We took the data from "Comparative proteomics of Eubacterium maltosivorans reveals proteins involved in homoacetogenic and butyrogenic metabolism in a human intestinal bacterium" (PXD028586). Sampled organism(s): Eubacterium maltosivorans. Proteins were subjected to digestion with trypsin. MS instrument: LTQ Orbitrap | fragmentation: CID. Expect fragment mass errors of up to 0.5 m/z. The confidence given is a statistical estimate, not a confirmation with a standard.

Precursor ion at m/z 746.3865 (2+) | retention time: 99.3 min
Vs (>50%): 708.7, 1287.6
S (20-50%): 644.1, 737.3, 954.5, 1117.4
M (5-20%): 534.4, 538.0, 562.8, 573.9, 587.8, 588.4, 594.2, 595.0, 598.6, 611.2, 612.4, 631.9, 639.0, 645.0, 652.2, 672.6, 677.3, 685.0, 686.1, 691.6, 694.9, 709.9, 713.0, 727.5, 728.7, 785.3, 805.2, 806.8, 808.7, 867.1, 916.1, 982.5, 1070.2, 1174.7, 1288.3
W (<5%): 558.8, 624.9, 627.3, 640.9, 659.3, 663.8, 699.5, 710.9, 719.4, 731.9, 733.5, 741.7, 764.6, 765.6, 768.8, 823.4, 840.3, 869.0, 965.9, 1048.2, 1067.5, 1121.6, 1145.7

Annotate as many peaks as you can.
538.0 -> y5; 587.8 -> b11²⁺; 594.2 -> b6-H2O; 595.0 -> b6-NH3; 612.4 -> b6; 644.1 -> b12²⁺; 708.7 -> b13²⁺; 737.3 -> precursor-H2O²⁺; 954.5 -> b9; 1117.4 -> b10; 1121.6 -> y10; 1174.7 -> b11; 1287.6 -> b12

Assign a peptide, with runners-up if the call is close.
AIADQLKDVYGLEG
Certainty: high

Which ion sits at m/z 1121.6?
For m/z 1121.6, the assignment is y10: the last 10 residues (QLKDVYGLEG), charge 1+.

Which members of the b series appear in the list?
b6, b9, b10, b11, b12 and b13.